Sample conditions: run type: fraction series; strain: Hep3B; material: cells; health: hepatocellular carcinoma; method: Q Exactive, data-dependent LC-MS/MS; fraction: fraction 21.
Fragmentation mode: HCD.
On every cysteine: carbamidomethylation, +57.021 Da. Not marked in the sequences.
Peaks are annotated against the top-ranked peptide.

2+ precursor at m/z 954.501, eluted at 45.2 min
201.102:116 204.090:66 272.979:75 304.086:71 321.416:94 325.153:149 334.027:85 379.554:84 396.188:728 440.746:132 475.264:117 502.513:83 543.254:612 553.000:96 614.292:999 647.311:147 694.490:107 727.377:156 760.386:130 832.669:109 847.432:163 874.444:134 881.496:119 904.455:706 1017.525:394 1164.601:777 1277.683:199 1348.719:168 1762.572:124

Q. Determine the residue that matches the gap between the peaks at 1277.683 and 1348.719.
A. With a residue mass of 71.037, alanine (A) matches the gap of 71.036.

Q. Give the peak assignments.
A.
475.264 y(4)
647.311 y(6)
760.386 y(7)
847.432 y(8)
904.455 y(9)
1017.525 y(10)
1164.601 y(11)
1277.683 y(12)
1348.719 y(13)
325.153 b(3)-NH3
396.188 b(4)-NH3
543.254 b(5)-NH3
614.292 b(6)-NH3
727.377 b(7)-NH3
874.444 b(8)-NH3

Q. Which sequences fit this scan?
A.
#1 QVNAFAIFIGSLGDQATR, probability 99%